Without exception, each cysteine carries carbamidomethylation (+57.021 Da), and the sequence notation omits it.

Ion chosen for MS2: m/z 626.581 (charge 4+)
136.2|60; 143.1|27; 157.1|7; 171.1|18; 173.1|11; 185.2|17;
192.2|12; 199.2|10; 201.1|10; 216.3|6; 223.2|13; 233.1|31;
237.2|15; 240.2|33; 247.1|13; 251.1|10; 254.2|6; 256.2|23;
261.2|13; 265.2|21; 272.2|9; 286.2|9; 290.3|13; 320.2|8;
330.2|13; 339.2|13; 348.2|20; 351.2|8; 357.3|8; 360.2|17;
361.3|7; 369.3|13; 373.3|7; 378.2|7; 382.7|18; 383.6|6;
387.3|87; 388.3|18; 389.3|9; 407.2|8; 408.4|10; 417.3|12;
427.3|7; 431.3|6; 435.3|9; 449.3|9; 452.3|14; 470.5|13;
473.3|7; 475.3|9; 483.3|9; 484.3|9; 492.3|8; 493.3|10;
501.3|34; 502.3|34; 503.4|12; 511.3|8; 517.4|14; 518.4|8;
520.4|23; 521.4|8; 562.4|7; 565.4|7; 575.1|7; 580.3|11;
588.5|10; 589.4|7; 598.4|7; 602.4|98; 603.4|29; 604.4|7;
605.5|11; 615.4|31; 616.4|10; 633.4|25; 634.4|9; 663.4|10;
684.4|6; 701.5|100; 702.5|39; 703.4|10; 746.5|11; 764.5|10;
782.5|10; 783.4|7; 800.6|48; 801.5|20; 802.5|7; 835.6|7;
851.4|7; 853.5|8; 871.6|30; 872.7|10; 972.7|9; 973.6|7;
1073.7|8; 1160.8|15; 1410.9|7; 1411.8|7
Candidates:
#1 YTIAALLSPYSYSTTAVVTNPK[+14.0157]E	moderate
#2 YTIAALLSPYSYSTTAVVTNPKE[+14.0157]	very low
Source protein: Transthyretin (TTR, P02766)
Organism: Homo sapiens
Labelled peaks (first sequence): y6 (701.5); y5 (602.4); y3 (387.3); imm(Y) (136.2); y7 (800.6); y6 iso1 (702.5); y4 (501.3); b6-H2O (615.4); y8 (871.6); y5 iso1 (603.4); b6 (633.4); b5 (520.4); b2 (265.2); y7 iso1 (801.5); y3 iso1 (388.3); b3-H2O (360.2); a2 (237.2); y11 (1160.8); b2-H2O (247.1); y2 (290.3); y3-H2O (369.3); a6 (605.5); b7 (746.5); y7-H2O (782.5); b12-H2O++ (663.4); y8 iso1 (872.7); b6-H2O iso1 (616.4); b4 (449.3); y4-NH3 (484.3); b6 iso1 (634.4); y4-H2O (483.3); y9 (972.7); y10 (1073.7); y8-H2O (853.5); y6++ (351.2); b5 iso1 (521.4); y13 iso1 (1411.8); y13 (1410.9); b3 (378.2); y9 iso1 (973.6); y6-NH3 (684.4); b4-H2O (431.3)

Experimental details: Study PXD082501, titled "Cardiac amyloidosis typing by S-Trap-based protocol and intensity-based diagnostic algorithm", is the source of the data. Source organism: Homo sapiens. Sample conditions: material: endomyocardial biopsy, amyloid-rich microdissected area; clinical group: cardiac amyloidosis; extract: S-Trap tryptic digest. Digestion: trypsin. Fragmentation: HCD; instrument: Orbitrap Fusion. Low-resolution MS/MS; allow 0.5 m/z on fragment masses.